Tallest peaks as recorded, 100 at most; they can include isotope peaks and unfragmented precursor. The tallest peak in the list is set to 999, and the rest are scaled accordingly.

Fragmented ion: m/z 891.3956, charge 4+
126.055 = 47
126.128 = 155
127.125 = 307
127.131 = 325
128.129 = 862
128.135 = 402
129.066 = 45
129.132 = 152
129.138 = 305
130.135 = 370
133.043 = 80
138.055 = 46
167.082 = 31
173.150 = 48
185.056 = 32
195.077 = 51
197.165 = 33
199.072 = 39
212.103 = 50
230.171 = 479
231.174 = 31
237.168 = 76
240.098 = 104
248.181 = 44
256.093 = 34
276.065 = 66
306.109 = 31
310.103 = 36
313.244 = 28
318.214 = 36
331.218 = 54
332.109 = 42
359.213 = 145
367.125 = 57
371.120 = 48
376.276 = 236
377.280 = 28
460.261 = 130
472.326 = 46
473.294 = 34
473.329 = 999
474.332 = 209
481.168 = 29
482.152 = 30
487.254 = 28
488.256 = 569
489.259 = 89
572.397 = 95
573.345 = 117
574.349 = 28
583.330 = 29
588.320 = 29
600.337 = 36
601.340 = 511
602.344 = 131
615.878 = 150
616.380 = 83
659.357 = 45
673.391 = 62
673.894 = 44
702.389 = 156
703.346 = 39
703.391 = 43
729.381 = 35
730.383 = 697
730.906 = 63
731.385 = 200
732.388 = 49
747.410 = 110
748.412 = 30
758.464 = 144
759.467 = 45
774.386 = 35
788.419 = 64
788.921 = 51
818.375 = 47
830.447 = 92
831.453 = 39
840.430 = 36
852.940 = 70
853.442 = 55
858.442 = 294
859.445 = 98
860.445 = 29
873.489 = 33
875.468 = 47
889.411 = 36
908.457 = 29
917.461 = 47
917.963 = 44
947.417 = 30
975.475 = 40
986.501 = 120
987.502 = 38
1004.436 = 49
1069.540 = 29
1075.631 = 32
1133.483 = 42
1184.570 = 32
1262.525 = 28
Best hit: [TMT6plex]-EELEQQT[Phospho]DGDC[Carbamidomethyl]DEEDDDK[TMT6plex]DGEVPK[TMT6plex]
Chance of being right: 99%
Mods: a TMT 6/10/11-plex tag on the N-terminus, phosphorylation on T7, carbamidomethylation on C11, a TMT 6/10/11-plex tag on K18 and a TMT 6/10/11-plex tag on K24
Error: +2.8 ppm
Intensity explained: 86%
Bonds covered: 17 of 23
Protein's organism: Mus musculus
Observed mass: 3561.553 Da
Order taken from the database: T7-D12, G20-E21
Fragment annotation: y1 376.276, y2 473.329, y2²⁺ 237.168, y3 572.397, y5 758.464, y6 873.489, y7²⁺ 615.878, y8²⁺ 673.391, y9²⁺ 730.906, y10²⁺ 788.419, y11²⁺ 852.940, y12²⁺ 917.461, b1 359.213, b2 488.256, b3 601.340, b4 730.383, b5 858.442, b6 986.501, y12-H2O²⁺ 908.457, b3-H2O 583.330, b5-H2O 840.430, b7-H3PO4 1069.540, b8-H3PO4 1184.570, a1 331.218, a2 460.261, a3 573.345, a4 702.389, a5 830.447, int(DC[Carbamidomethyl]) 276.065, int(DK[TMT6plex]) 473.294, int(DDK[TMT6plex]) 588.320, int(K[TMT6plex]DGE) 659.357, int(DDDK[TMT6plex]) 703.346, C(cam) immonium 133.043, cleaved tag 230.171, tag reporter 126.128, tag reporter 127.125, tag reporter 127.131, tag reporter 128.129, tag reporter 128.135, tag reporter 129.132, tag reporter 129.138, tag reporter 130.135, cleaved tag+i 231.174, y1+i 377.280, y2+i 474.332, b2+i 489.259, a3+i 574.349, b3+i 602.344, y7²⁺+i 616.380, y8²⁺+i 673.894, a4+i 703.391, b4+i 731.385, b4+2i 732.388, y5+i 759.467, y10²⁺+i 788.921, a5+i 831.453, y11²⁺+i 853.442, b5+i 859.445, b5+2i 860.445, y12²⁺+i 917.963, b6+i 987.502

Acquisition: Sample from Mus musculus. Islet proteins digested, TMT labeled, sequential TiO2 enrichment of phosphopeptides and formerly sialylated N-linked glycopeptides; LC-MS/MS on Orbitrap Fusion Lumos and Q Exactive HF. Recorded for this sample: strain: C57BL/6J; material: pancreatic islets.